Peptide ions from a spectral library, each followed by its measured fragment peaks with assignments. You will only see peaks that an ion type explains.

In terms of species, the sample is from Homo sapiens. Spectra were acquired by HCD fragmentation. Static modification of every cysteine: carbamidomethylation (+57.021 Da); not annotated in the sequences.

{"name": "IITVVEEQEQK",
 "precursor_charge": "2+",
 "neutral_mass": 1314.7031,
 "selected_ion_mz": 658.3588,
 "moz": [101.071, 102.055, 129.102, 147.113, 173.128, 199.180, 201.123, 215.139, 227.175, 229.117, 258.108, 258.144, 275.171, 300.191, 310.212, 328.223, 386.206, 404.215, 409.282, 515.247, 532.273, 661.315, 790.357, 889.426, 988.495, 1072.521, 1089.542],
 "rel_int": [6, 10, 14, 8, 27, 100, 21, 7, 43, 6, 6, 7, 7, 5, 25, 17, 5, 5, 9, 4, 8, 14, 28, 51, 17, 4, 63],
 "assignment": ["imm Q", "imm E", "y1-H2O", "y1", "int. TV-CO", "a2", "int. TV", "int. IT", "b2", "int. VE", "int. EQ", "y2-NH3", "y2", "int. TVV", "b3-H2O", "b3", "y3-H2O", "y3", "b4-H2O", "y4-NH3", "y4", "y5", "y6", "y7", "y8", "y9-NH3", "y9"]}
Estimated probability: 0.99